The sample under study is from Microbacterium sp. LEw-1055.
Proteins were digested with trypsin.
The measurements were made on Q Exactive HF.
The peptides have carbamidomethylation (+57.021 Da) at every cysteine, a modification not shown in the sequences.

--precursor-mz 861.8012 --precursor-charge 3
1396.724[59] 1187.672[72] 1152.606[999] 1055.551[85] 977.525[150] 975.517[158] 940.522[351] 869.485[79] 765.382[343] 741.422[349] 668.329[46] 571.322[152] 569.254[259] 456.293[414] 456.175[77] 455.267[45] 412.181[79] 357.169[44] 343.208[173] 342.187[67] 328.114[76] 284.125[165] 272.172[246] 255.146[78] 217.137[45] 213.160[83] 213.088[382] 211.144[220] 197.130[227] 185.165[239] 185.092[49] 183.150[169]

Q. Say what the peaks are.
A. 272.172 [y2], 343.208 [y3], 456.293 [y4], 571.322 [y5], 741.422 [y7], 869.485 [y8], 940.522 [y9], 1055.551 [y10], 1152.606 [y11], 1396.724 [y13], 213.160 [b2], 977.525 [b9], 1187.672 [b11], 255.146 [y2-NH3], 185.165 [a2], 183.150 [internal LP-CO], 185.092 [internal PD-CO], 197.130 [internal VP], 211.144 [internal LP], 213.088 [internal PD], 284.125 [internal PDA], 328.114 [internal PDD], 342.187 [internal PLM], 412.181 [internal PDAQ], 455.267 [internal LPLM], 456.175 [internal PDDQ], 569.254 [internal PDDQL]

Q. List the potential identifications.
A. IVPVPDDQLPLMLPDAQGLDLAPR [confident]

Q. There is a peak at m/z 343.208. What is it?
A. m/z 343.208 is assigned as y3, that is, the last 3 residues (APR), charge 1+.

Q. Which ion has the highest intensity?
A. It is y11 at m/z 1152.606: the last 11 residues (PDAQGLDLAPR), charge 1+.